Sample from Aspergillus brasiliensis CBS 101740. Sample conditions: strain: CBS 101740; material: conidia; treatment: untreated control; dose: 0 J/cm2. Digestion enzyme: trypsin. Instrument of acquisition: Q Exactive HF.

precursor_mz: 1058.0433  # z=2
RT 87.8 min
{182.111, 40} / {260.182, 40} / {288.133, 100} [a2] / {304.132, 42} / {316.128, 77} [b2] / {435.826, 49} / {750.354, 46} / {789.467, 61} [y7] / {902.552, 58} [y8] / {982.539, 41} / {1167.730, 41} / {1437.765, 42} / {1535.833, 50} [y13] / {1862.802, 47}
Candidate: EWYTGLNWYITELSIVK [90%]
Molecular formula: C102H147N21O28 | Calculated mass: 2114.0724 Da | Residues whose order the peaks leave open: E1-W2, Y3-T4, G5-Y9, T11-K17